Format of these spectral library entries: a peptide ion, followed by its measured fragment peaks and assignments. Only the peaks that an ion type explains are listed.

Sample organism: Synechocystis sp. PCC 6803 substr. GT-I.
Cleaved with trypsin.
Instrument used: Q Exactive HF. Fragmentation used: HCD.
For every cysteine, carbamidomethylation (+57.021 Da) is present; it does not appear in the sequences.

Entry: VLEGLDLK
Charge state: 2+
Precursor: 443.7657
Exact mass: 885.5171
mass/charge	Relative	label
72.08	100.0	imm V
84.08	1.6	imm K-NH3
86.10	69.5	imm L/I
88.04	1.8	imm D
102.06	1.6	imm E
129.10	10.6	y1-H2O+
130.09	2.0	y1-NH3+
147.11	9.6	y1+
185.17	99.9	a2+
187.07	1.8	internal EG
213.16	30.3	b2+
215.14	3.8	internal LE-CO
229.12	1.7	internal LD
242.19	1.6	y2-H2O+
243.13	5.3	internal LE
260.20	28.1	y2+
282.14	1.6	internal LEG-H2O
286.14	4.6	internal GLD
300.16	3.6	internal LEG
342.20	1.3	b3+
375.22	8.7	y3+
399.22	1.4	b4+
415.18	9.7	internal EGLD
488.31	1.7	y4+
545.33	23.6	y5+
656.36	10.7	y6-H2O+
674.37	39.8	y6+
787.46	10.7	y7+
Confidence: 99%

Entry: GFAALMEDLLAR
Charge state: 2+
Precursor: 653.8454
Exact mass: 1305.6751
mass/charge	Relative	label
104.05	8.2	imm M
120.08	40.7	imm F
175.12	14.4	y1+
177.10	44.4	a2+
201.12	6.7	internal DL-CO
205.10	53.1	b2+
217.14	6.3	internal LM-CO
229.12	6.7	internal DL
245.13	6.8	internal LM
246.16	8.2	y2+
276.13	72.3	b3+
319.18	8.3	a4+
347.17	24.1	b4+
359.24	6.6	y3+
472.32	21.0	y4+
587.35	19.1	y5+
716.39	40.9	y6+
847.43	100.0	y7+
960.52	57.7	y8+
1031.56	31.9	y9+
1102.59	20.3	y10+
Confidence: 99%

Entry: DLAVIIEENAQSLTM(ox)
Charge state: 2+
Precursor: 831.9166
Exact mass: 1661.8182
mass/charge	Relative	label
143.12	3.4	internal AV-CO
166.05	46.1	y1+
171.11	3.3	internal AV
201.12	19.6	a2+
203.10	6.1	y2-CH4SO+
213.16	2.8	internal VI
229.12	41.6	b2+
249.09	10.5	y2-H2O+
267.10	75.8	y2+
284.20	6.7	internal LAV
300.16	100.0	b3+
314.15	3.3	internal NAQ
362.17	4.5	y3-H2O+
371.23	9.6	a4+
380.18	6.6	y3+
397.28	2.6	internal LAVI
399.22	67.3	b4+
444.17	3.2	internal EENA
449.21	7.6	y4-H2O+
467.22	8.9	y4+
484.31	4.3	a5+
494.30	3.1	b5-H2O+
512.31	32.1	b5+
577.27	3.6	y5-H2O+
595.28	6.5	y5+
625.39	8.0	b6+
666.31	2.7	y6+
716.36	2.9	y7-CH4SO+
754.43	3.8	b7+
883.48	3.6	b8+
1068.56	9.5	b10+
Confidence: 99%

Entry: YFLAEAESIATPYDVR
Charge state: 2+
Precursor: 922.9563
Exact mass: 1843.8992
mass/charge	Relative	label
136.08	23.4	imm Y
175.12	15.1	y1+
185.13	9.1	internal LA
201.09	10.4	internal AE
233.17	7.6	internal FL-CO
261.16	10.2	internal FL
272.12	9.7	internal AEA
274.19	89.9	y2+
283.14	61.7	a2+
311.14	84.7	b2+
314.17	11.0	internal LAE
332.20	9.3	internal FLA
385.21	6.7	internal LAEA
401.17	4.5	internal AEAE
424.22	36.8	b3+
461.24	5.6	internal FLAE
467.27	4.6	a4+
495.26	13.3	b4+
567.27	5.7	y10-NH3++
596.31	8.0	a5+
624.30	10.9	b5+
632.30	7.0	y5-NH3+
649.33	71.9	y5+
667.34	4.6	a6+
695.34	10.4	b6+
750.38	53.1	y6+
803.40	5.3	y7-H2O+
821.42	100.0	y7+
824.38	4.2	b7+
893.40	7.4	b8-H2O+
911.42	5.0	b8+
934.50	34.0	y8+
1021.53	72.3	y9+
1132.56	7.1	y10-H2O+
1150.57	60.8	y10+
1203.61	5.0	y11-H2O+
1221.61	72.2	y11+
1332.64	7.5	y12-H2O+
1350.65	47.7	y12+
1421.69	46.3	y13+
1534.77	17.6	y14+
Confidence: 99%

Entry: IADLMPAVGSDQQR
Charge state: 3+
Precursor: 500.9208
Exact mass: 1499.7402
mass/charge	Relative	label
104.05	7.2	imm M
141.10	6.7	internal PA-CO
157.13	14.4	a2+
169.10	12.8	internal PA
175.12	45.0	y1+
185.13	8.4	b2+
201.12	4.8	internal DL-CO
229.12	5.7	internal DL
245.13	4.0	internal LM
268.17	4.8	internal PAV
300.16	25.5	b3+
303.18	5.5	y2+
385.25	4.9	a4+
413.24	8.5	b4+
431.20	13.5	internal ADLM
431.24	20.1	y3+
479.24	8.1	y9++
516.28	4.8	a5+
544.28	24.2	b5+
546.26	11.2	y4+
633.30	18.5	y5+
641.33	4.4	b6+
672.31	7.4	y6-H2O+
673.30	3.6	y6-NH3+
690.32	100.0	y6+
712.37	9.0	b7+
789.39	27.1	y7+
860.42	9.4	y8+
957.48	14.0	y9+
Confidence: 99%